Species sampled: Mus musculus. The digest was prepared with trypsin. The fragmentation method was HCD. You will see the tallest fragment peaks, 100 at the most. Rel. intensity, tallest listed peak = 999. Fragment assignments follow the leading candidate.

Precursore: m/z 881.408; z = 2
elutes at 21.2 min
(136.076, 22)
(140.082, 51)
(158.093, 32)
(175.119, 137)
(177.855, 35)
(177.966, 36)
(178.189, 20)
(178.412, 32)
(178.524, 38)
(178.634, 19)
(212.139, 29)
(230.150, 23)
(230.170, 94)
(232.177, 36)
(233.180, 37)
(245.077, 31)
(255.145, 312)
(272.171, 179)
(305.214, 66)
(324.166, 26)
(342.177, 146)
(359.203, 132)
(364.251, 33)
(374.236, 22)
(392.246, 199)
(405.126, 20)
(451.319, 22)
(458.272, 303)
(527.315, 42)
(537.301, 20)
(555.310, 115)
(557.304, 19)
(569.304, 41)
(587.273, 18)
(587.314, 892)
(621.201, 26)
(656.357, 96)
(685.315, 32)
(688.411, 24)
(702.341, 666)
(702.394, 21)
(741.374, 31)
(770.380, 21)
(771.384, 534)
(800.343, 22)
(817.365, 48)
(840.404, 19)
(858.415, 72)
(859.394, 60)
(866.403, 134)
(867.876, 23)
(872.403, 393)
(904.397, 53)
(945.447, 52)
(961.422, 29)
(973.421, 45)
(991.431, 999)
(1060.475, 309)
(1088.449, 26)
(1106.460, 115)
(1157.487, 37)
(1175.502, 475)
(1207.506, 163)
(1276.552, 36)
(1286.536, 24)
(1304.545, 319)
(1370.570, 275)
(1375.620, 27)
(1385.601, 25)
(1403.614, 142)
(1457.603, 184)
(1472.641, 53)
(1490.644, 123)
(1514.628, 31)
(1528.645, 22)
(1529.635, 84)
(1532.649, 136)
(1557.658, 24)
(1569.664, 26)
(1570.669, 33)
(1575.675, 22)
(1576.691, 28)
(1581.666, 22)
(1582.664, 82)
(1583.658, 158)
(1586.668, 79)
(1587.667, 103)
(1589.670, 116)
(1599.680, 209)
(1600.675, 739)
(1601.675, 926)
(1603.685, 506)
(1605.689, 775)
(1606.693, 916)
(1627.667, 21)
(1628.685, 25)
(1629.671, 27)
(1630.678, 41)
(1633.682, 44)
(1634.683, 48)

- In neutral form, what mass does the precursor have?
  1760.801 Da, where the mass equals 2 times (m/z − 1.00728).

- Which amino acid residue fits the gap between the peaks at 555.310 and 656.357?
  Observed 101.047, residue mass 101.048, matched to threonine (T).

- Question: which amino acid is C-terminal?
  R (arginine).

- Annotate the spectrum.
  991.431 -> y_9, 587.314 -> y_5, 702.341 -> y_6, 771.384 -> b_4, 1175.502 -> b_8, 872.403 -> p-H2O²⁺, 1304.545 -> b_9, 255.145 -> y_2-NH3, 1060.475 -> b_7, 458.272 -> y_4, 1370.570 -> y_12, 392.246 -> b_1, 272.171 -> y_2, 1207.506 -> y_11, 342.177 -> y_3-NH3, 1403.614 -> b_10, 175.119 -> y_1, 359.203 -> y_3, 1490.644 -> b_11, 1106.460 -> y_10, 555.310 -> b_2, 656.357 -> b_3, 858.415 -> b_5, 305.214 -> cleaved tag, 904.397 -> y_8, 1472.641 -> b_11-H2O, 945.447 -> b_6, 817.365 -> y_7, 973.421 -> y_9-H2O, 527.315 -> a_2, 569.304 -> y_5-H2O, 1157.487 -> b_8-H2O, 1276.552 -> a_9, 364.251 -> a_1, 158.093 -> y_1-NH3, 685.315 -> y_6-NH3, 245.077 -> int. DE, 1375.620 -> a_10, 1088.449 -> y_10-H2O, 1385.601 -> b_10-H2O, 1286.536 -> b_9-H2O, 136.076 -> immonium Y, 800.343 -> y_7-NH3, 537.301 -> b_2-H2O, 405.126 -> int. DSSD, 840.404 -> b_5-H2O

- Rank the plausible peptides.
  [TMTpro]-SYTDSSDDEVSPR
Confidence: near certain, 99%

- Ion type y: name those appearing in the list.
  y1, y2, y3, y4, y5, y6, y7, y8, y9, y10, y11 and y12.